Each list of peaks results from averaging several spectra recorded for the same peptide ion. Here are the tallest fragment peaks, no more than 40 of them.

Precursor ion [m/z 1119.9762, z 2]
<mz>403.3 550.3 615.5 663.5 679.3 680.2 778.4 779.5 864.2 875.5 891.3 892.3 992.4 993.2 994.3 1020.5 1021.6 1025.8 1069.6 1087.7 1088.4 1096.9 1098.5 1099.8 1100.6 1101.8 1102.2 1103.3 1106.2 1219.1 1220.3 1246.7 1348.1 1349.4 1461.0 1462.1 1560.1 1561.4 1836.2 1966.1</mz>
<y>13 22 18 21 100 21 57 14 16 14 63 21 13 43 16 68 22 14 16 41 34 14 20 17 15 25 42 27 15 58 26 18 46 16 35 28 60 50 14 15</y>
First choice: C(pyrocam)DM(ox)VDDEELLELVEM(ox)EVR (confident, 99%)
Theoretical neutral mass: 2237.9378 Da | Share of listed intensity explained: 44% | Cleavages seen: 8 of 17
Ion assignments: 403.3 y(3); 550.3 y(4); 679.3 y(5); 778.4 y(6); 891.3 y(7); 1020.5 y(8); 1246.7 y(10); 864.2 b(7); 993.2 b(8); 1088.4 b(9)-H2O; 680.2 y(5) 13C; 779.5 y(6) 13C; 892.3 y(7) 13C; 994.3 b(8) 13C; 1021.6 y(8) 13C

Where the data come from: This sample is of Escherichia coli origin. Method used for fragmentation: CID. Fragment masses are of low resolution, good to about 0.5 m/z.